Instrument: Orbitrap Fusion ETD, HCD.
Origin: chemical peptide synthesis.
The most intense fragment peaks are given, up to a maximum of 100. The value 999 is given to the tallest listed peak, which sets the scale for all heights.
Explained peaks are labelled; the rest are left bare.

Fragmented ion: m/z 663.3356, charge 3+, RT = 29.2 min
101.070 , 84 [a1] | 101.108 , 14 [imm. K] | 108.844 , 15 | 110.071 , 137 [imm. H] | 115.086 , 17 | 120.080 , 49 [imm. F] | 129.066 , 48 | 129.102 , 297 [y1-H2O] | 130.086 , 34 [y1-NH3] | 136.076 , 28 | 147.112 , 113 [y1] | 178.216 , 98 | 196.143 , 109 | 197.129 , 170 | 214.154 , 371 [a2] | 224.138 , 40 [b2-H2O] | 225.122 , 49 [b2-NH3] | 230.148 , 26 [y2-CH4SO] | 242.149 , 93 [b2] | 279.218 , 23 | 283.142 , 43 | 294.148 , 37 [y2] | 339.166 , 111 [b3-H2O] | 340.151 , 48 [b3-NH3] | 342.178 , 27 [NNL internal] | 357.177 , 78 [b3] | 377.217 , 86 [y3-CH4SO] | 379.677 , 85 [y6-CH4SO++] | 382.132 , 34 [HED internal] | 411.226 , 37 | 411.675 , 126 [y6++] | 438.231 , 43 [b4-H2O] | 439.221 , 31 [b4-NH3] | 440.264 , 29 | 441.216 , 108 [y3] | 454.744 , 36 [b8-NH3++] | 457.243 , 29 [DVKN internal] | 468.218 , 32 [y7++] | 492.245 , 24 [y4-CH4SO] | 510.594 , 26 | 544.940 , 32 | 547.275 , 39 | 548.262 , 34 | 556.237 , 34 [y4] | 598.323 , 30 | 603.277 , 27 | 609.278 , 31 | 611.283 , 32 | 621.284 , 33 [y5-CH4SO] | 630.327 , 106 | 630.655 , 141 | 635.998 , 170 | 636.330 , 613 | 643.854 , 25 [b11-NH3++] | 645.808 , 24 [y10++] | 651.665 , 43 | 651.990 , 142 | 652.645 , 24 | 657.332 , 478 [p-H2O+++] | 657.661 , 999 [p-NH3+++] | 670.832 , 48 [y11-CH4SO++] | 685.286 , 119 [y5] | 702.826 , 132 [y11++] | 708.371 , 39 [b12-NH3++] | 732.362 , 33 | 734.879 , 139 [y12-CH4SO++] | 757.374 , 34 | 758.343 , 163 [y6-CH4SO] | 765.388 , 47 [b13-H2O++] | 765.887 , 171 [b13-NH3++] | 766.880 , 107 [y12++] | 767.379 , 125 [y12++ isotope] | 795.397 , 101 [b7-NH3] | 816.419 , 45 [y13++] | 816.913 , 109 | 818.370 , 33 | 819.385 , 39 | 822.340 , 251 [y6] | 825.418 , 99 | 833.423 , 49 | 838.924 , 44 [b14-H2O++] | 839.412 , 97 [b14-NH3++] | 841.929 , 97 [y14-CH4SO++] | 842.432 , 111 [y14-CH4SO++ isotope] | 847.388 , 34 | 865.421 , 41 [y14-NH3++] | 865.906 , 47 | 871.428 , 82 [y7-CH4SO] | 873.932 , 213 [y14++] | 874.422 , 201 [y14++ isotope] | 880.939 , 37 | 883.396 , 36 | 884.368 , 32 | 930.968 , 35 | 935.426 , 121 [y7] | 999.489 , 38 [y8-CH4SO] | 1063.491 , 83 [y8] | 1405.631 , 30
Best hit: QIDVKNNLQIHEDFM[Oxidation]K (0.99)
Modified residues: oxidation on M15
Molecular formula: C86H138N24O28S
Calculated monoisotopic mass: 1986.9833 Da
Cleavages seen: 13 of 15
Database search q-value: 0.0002
Measured neutral mass: 1986.985 Da
Order not shown by the fragments: Q1-I2, N7-L8